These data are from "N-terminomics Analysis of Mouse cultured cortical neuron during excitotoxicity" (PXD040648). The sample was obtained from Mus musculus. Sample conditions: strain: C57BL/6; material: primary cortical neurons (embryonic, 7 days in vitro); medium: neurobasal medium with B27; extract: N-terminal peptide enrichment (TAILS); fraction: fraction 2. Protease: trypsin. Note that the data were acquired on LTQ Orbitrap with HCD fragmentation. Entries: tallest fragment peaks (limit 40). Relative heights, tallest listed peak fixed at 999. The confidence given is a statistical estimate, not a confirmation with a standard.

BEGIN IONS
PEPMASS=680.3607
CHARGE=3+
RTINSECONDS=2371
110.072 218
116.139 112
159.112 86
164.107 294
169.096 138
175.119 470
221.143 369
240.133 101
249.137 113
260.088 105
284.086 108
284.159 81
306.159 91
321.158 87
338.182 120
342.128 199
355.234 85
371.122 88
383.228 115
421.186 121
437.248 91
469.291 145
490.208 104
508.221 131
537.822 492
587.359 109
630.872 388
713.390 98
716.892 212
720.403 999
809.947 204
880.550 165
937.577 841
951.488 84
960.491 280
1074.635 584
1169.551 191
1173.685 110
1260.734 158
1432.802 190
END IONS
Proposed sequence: (me2+4)-SEGDSVGDSVHGK(me2+4)PSVVYR
Assignment confidence: 90%
PTMs: a deuterated dimethyl label on the N-terminus and a deuterated dimethyl label on K13 | Precursor mass error: +1.6 ppm | Bond coverage: 15 of 18 | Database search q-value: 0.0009 | Source protein: Protein RER1 (Rer1, Q9CQU3) | Location: 2-20 | Precursor neutral mass: 2038.060 Da
Fragment assignments: 110.072 is immonium H; 175.119 is y1; 221.143 is a2; 249.137 is b2; 260.088 is internal GDS; 284.159 is internal PSV; 306.159 is b3; 321.158 is y2-NH3; 338.182 is y2; 383.228 is internal PSVV; 421.186 is b4; 437.248 is y3; 469.291 is y8^2; 490.208 is b5-H2O; 508.221 is b5; 537.822 is y9^2; 587.359 is y10^2; 630.872 is y11^2; 716.892 is y13^2; 720.403 is y6; 809.947 is y15^2; 880.550 is y7; 937.577 is y8; 951.488 is y18-H2O^2; 960.491 is y18^2; 1074.635 is y9; 1260.734 is y11